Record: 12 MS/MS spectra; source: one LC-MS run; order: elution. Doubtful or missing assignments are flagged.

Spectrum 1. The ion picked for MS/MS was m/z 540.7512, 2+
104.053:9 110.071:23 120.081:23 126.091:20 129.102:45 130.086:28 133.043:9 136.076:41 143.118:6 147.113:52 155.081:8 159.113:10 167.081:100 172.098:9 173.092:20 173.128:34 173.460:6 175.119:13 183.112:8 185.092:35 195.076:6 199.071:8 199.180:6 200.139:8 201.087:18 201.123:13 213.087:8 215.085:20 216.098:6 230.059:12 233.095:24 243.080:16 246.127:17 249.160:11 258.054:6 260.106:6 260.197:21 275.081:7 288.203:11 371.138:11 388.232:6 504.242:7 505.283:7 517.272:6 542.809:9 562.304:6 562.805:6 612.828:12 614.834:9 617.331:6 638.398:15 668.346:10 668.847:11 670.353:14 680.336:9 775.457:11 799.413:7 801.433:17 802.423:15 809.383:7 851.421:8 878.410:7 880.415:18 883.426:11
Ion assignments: 175.12 -> y1 +R, 288.20 -> y2 +L, 517.27 -> y4 +ND, 680.34 -> y5 +Y, 809.38 -> y6 +E, 880.42 -> y7 +A, 201.09 -> b2 +AE, 173.09 -> a2, 136.08 -> Imm-Y
Best hit: AEAEYNDLR (90%)
Explained intensity: 15% | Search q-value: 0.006 | Neutral mass: 1079.488 Da

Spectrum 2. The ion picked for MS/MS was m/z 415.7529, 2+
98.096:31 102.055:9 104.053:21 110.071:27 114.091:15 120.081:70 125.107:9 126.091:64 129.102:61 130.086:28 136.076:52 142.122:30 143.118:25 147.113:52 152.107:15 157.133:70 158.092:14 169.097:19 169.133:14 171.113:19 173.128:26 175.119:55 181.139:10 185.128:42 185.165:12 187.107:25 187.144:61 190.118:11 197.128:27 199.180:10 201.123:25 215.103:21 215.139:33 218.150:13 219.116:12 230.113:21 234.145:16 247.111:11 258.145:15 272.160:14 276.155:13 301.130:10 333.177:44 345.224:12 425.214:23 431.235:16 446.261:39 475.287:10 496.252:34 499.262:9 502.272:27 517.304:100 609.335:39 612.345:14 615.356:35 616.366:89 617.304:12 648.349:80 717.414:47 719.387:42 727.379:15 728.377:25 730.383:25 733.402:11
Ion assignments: 147.11 -> y1 +K, 276.16 -> y2 +E, 333.18 -> y3 +G, 446.26 -> y4 +L, 616.37 -> y6 +VA, 717.41 -> y7 +T, 215.14 -> b2 +LT, 129.10 -> y1-H2O, 130.09 -> y1-NH3, 258.15 -> y2-H2O, 197.13 -> b2-H2O, 187.14 -> a2, 272.16 -> internal TVA, 102.06 -> Imm-E
Best hit: LTVALGEK (98%)
Explained intensity: 28% | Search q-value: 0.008 | Neutral mass: 829.491 Da

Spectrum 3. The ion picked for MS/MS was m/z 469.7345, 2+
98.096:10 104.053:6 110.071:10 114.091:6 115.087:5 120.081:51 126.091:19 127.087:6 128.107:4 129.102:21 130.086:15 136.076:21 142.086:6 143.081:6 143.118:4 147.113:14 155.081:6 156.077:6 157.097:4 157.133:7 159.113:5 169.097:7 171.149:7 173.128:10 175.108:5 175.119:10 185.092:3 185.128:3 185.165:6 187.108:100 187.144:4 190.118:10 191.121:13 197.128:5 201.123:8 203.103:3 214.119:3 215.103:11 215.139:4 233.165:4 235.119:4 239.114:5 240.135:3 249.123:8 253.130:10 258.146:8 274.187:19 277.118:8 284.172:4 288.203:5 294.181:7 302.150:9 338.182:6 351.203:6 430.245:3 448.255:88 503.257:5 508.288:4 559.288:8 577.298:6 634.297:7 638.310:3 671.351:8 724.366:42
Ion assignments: 147.11 -> y1 +K, 294.18 -> y2 +F, 351.20 -> y3 +G, 448.26 -> y4 +P, 577.30 -> y5 +E, 724.37 -> y6 +F, 215.10 -> b2 +DV, 129.10 -> y1-H2O, 130.09 -> y1-NH3, 430.25 -> y4-H2O, 559.29 -> y5-H2O, 187.11 -> a2, 127.09 -> internal PG-CO, 155.08 -> internal PG, 249.12 -> internal FE-CO, 277.12 -> internal FE, 302.15 -> internal PGF, 120.08 -> Imm-F
Best hit: DVFEPGFK (95%)
Explained intensity: 57% | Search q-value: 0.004 | Neutral mass: 937.454 Da

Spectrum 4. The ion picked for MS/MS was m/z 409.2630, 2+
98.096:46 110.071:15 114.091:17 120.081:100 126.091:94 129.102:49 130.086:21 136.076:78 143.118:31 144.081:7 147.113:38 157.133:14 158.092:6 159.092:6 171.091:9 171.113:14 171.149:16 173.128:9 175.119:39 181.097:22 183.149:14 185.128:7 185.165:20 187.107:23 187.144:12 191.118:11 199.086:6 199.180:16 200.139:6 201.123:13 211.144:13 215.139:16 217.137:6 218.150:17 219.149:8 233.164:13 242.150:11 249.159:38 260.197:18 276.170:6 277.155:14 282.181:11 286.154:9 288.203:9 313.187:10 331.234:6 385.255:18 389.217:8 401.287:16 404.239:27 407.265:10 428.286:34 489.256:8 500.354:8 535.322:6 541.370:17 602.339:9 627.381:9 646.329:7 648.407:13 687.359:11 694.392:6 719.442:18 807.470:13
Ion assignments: 147.11 -> y1 +K, 218.15 -> y2 +A, 331.23 -> y3 +L, 428.29 -> y4 +P, 541.37 -> y5 +I, 277.16 -> b2 +YL, 129.10 -> y1-H2O, 130.09 -> y1-NH3, 200.14 -> y2-H2O, 201.12 -> y2-NH3, 249.16 -> a2, 282.18 -> internal PLA, 136.08 -> Imm-Y
Best hit: YLIPLAK (85%)
Explained intensity: 28% | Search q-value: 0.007 | Neutral mass: 816.511 Da

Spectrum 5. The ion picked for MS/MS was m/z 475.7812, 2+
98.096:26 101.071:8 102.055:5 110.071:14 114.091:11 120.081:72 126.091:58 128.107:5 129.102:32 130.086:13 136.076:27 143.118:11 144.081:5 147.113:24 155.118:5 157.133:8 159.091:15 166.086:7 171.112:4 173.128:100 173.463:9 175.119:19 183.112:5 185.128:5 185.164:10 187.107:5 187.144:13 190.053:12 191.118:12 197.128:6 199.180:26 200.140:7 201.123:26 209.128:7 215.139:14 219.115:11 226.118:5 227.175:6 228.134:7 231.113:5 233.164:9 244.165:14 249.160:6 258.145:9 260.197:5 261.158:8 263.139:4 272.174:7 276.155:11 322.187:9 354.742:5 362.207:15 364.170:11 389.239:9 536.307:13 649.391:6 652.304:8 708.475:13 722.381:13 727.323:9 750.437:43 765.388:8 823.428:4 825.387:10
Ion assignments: 147.11 -> y1 +K, 276.16 -> y2 +E, 389.24 -> y3 +L, 536.31 -> y4 +F, 649.39 -> y5 +L, 750.44 -> y6 +T, 201.12 -> b2 +LS, 129.10 -> y1-H2O, 130.09 -> y1-NH3, 258.15 -> y2-H2O, 183.11 -> b2-H2O, 173.13 -> a2, 362.21 -> internal TLF, 102.06 -> Imm-E, 120.08 -> Imm-F
Best hit: LSTLFLEK (95%)
Explained intensity: 42% | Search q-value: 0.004 | Neutral mass: 949.548 Da

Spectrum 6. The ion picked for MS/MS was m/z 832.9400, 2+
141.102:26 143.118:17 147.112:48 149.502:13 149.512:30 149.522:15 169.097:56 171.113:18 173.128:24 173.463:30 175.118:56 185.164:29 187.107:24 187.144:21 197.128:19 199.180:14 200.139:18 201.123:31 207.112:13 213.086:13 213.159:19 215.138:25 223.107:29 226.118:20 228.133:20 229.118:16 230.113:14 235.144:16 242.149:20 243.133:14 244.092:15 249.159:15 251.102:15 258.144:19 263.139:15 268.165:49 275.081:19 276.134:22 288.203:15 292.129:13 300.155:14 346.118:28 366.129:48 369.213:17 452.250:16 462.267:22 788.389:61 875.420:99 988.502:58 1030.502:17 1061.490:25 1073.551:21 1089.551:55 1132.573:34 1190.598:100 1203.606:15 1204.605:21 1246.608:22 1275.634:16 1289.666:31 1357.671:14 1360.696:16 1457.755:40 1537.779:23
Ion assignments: no ion series assigned
Best hit: unknown
Neutral mass: 1663.865 Da

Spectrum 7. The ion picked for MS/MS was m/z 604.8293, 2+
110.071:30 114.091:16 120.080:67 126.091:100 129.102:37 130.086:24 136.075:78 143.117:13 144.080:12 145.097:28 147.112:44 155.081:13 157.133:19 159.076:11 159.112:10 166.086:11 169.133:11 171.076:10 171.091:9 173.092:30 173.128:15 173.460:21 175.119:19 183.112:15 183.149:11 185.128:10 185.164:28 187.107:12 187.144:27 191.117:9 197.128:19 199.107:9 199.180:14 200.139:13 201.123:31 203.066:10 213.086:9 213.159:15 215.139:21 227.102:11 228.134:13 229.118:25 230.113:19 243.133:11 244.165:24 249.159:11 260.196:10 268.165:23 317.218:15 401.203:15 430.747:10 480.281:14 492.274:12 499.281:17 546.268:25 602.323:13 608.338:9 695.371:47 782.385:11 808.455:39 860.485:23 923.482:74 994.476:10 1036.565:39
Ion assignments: 147.11 -> y1 +K, 608.34 -> y5, 695.37 -> y6 +S, 808.46 -> y7 +L, 1036.57 -> y9 +VE, 173.09 -> b2 +AT, 401.20 -> b4 +VE, 129.10 -> y1-H2O, 130.09 -> y1-NH3, 187.11 -> y2-NH3, 155.08 -> b2-H2O, 145.10 -> a2, 244.17 -> a3, 120.08 -> Imm-F
Best hit: ATVELSKEFGK (80%)
Neutral mass: 1207.644 Da

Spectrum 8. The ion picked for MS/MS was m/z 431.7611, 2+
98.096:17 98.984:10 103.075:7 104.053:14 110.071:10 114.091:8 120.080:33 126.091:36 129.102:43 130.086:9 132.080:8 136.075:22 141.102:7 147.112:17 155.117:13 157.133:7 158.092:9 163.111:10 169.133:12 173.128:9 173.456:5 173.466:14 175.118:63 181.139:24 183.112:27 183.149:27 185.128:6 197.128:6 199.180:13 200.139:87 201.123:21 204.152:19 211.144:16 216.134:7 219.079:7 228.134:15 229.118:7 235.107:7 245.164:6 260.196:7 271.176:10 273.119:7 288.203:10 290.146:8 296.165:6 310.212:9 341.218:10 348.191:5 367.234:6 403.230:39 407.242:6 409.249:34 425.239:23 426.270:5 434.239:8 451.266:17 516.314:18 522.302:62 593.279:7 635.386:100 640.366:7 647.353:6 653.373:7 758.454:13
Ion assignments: 175.12 -> y1 +R, 288.20 -> y2 +L, 451.27 -> y3 +Y, 522.30 -> y4 +A, 635.39 -> y5 +L, 228.13 -> b2 +NL, 341.22 -> b3 +L, 158.09 -> y1-NH3, 271.18 -> y2-NH3, 434.24 -> y3-NH3, 200.14 -> a2, 348.19 -> internal LAY, 136.08 -> Imm-Y
Best hit: NLLAYLR (35%) or NILAYLR (35%) or QVLAYIR (5%)
Neutral mass: 861.508 Da

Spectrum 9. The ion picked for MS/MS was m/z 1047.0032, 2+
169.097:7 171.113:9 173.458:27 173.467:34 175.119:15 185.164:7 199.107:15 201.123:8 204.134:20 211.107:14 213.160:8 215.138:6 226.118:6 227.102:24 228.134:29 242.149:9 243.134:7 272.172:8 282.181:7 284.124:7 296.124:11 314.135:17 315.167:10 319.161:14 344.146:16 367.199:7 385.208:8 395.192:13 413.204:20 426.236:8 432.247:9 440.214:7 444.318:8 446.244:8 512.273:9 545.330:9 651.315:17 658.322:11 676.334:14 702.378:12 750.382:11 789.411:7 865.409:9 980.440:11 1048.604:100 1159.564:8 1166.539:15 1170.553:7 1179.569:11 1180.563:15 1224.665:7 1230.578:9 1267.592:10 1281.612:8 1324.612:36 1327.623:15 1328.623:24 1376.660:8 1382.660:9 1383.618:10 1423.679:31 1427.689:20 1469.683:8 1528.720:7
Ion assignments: 651.32 -> y6, 750.38 -> y7 +V, 865.41 -> y8 +D, 980.44 -> y9 +D, 1166.54 -> y11 +SV, 1267.59 -> y12 +T, 1324.61 -> y13 +G, 1423.68 -> y14 +V
Best hit: SGLPESVVGTSVDDVC[+57.0215]GSSLK (90%)
Explained intensity: 16% | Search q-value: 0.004 | Neutral mass: 2091.992 Da

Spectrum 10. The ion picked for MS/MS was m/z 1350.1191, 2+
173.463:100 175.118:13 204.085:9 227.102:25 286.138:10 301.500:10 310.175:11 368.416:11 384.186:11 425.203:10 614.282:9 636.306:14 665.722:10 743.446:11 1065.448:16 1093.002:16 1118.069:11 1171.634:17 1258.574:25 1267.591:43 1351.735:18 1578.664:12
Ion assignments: no ion series assigned
Best hit: unassigned
Neutral mass: 2698.224 Da

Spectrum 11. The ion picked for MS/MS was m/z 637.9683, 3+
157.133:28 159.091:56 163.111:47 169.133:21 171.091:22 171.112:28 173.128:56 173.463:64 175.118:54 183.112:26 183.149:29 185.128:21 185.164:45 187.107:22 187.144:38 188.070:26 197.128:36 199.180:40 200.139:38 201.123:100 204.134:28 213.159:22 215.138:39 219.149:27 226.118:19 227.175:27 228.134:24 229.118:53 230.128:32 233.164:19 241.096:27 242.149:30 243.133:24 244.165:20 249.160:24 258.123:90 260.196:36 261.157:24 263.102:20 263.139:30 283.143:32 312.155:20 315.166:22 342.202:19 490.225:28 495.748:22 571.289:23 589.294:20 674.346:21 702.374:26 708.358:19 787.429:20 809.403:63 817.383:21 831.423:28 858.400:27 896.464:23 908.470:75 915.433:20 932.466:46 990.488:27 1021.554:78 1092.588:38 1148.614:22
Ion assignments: no ion series assigned
Best hit: not identified
Neutral mass: 1910.883 Da

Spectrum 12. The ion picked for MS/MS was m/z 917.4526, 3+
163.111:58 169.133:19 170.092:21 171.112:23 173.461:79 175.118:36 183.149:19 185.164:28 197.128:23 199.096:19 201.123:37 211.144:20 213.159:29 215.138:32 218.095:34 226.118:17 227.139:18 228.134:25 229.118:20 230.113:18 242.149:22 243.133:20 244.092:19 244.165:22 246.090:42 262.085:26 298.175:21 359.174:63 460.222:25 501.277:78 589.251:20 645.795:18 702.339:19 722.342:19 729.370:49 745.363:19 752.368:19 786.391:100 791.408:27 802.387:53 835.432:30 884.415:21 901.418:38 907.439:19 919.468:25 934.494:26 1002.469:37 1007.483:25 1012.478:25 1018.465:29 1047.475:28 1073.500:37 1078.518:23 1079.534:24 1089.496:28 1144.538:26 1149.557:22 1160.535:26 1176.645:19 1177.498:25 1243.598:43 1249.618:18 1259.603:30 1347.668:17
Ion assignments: no ion series assigned
Best hit: not identified
Neutral mass: 2749.336 Da

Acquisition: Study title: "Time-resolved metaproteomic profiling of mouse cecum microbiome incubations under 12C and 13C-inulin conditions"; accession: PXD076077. Proteolytic enzyme: trypsin. Spectra were acquired by HCD fragmentation; the instrument was Orbitrap Fusion.